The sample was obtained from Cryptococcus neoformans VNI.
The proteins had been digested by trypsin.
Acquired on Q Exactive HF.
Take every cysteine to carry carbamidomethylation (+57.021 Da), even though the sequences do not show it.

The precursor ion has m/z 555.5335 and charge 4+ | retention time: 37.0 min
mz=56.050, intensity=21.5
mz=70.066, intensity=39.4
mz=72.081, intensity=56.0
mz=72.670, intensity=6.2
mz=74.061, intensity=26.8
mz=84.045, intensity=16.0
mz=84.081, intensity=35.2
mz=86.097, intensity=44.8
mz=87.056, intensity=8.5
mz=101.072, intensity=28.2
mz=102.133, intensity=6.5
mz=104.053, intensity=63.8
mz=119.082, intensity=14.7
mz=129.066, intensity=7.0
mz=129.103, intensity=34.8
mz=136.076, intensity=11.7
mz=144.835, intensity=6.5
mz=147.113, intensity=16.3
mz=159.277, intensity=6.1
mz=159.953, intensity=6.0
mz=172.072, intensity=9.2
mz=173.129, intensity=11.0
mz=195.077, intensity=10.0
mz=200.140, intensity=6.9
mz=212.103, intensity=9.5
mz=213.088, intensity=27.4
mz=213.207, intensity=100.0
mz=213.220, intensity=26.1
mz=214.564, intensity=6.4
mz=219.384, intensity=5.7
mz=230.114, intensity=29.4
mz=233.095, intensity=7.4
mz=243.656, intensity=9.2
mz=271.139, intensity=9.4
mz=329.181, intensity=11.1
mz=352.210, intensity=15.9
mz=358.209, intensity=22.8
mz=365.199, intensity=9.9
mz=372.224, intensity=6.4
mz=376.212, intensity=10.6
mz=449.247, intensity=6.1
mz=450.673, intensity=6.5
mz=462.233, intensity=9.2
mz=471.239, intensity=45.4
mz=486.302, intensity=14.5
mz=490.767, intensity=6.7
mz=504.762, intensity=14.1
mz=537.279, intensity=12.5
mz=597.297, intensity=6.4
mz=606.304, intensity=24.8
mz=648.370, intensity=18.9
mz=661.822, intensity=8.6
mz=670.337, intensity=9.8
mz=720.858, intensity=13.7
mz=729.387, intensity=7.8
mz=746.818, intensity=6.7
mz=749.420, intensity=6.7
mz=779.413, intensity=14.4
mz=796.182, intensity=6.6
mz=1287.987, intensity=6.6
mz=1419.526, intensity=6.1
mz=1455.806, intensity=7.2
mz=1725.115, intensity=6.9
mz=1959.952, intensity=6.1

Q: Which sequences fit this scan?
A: KKDYLMTQVGNPDGADKPNK, 99%

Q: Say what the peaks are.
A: 70.066 -> imm P; 72.081 -> imm V; 74.061 -> y1++; 84.045 -> imm Q-NH3; 84.081 -> imm K-NH3; 86.097 -> imm L/I; 87.056 -> imm N; 101.072 -> imm Q; 104.053 -> imm M; 129.066 -> int(GA); 129.103 -> b2++; 136.076 -> imm Y; 147.113 -> y1; 172.072 -> int(GN); 212.103 -> int(NP); 213.088 -> int(PD); 230.114 -> int(TQ); 233.095 -> int(MT); 243.656 -> y4++; 271.139 -> int(VGN); 329.181 -> int(TQV); 358.209 -> y3; 365.199 -> y7++; 372.224 -> b3; 462.233 -> y9-H2O++; 471.239 -> y9++; 486.302 -> y4; 504.762 -> b8++; 597.297 -> y12-H2O++; 606.304 -> y12++; 648.370 -> b5; 661.822 -> y13-NH3++; 670.337 -> y13++; 720.858 -> y14++; 729.387 -> y7; 779.413 -> b6

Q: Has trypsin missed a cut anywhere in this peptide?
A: Missed cleavages: 2; C-terminal to K1 and K2.

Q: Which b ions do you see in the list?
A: b2, b3, b5, b6 and b8.

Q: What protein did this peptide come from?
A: Fructose-bisphosphate aldolase (CNAG_06770, J9VI18), residues 307 to 326.

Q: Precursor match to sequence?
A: Computed m/z 555.5336, giving -0.1 ppm error.